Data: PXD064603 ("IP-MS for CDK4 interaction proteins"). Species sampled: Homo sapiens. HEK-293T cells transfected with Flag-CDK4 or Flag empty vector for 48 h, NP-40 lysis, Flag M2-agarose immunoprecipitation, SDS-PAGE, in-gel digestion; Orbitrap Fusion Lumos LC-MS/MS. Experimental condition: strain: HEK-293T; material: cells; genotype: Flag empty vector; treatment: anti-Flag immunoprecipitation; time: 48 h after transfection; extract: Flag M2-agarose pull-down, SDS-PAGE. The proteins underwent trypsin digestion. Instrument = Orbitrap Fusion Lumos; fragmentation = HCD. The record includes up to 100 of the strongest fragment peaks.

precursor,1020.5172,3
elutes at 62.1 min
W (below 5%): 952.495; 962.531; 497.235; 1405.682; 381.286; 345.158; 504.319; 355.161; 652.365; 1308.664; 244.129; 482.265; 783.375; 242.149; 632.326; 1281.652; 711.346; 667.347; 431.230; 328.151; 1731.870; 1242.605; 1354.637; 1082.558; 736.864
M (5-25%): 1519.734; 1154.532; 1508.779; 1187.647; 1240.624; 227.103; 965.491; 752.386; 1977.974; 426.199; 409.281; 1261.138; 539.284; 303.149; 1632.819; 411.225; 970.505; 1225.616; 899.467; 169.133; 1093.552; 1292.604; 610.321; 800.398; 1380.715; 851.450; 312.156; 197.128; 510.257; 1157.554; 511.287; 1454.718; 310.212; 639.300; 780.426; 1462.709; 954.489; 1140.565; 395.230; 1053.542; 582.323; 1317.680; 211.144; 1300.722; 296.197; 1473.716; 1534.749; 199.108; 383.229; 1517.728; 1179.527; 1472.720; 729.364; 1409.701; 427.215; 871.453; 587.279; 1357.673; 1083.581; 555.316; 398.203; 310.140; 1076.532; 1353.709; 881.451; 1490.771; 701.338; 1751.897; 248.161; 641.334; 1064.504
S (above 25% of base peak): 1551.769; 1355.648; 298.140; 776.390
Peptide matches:
* GAPEAIAGLC(+71.04)KPETVPVDFQNVLEDFTK [fairly confident, 90%]
Modifications: propionamide on C10
Chemical formula: C137H215N33O44S
Monoisotopic mass: 3058.5321 Da
Matched intensity: 64%
Stretches of unproven order: G1-E4, P12-E13, T27-K28
Ions assigned: int(VP-28) 169.133 | int(VP) 197.128 | int(PE-28) 199.108 | int(PE) 227.103 | int(IAG) 242.149 | y2 248.161 | int(VPV) 296.197 | int(APE) 298.140 | int(C(+71.04)K) 303.149 | int(PET-18) 310.140 | int(PVD) 312.156 | int(PET) 328.151 | int(GLC(+71.04)) 345.158 | b4 355.161 | y3 395.230 | a5 398.203 | int(PEAI) 411.225 | b5 426.199 | int(PEAIA) 482.265 | y4 510.257 | a6 511.287 | b6 539.284 | a7 582.323 | b7 610.321 | y5 639.300 | b8 667.347 | y6 752.386 | y13(2+) 776.390 | b9 780.426 | y7 851.450 | y8 965.491 | y18(2+) 1053.542 | y9-17 1076.532 | b11 1082.558 | y9 1093.552 | y19(2+) 1140.565 | y21(2+) 1225.616 | y10 1240.624 | y22(2+) 1261.138 | b13 1308.664 | y23(2+) 1317.680 | y11 1355.648 | b14 1409.701 | y12 1454.718 | b15-18 1490.771 | b15 1508.779 | y13-17 1534.749 | y13 1551.769 | y14-18 1632.819 | y15 1751.897 | y17 1977.974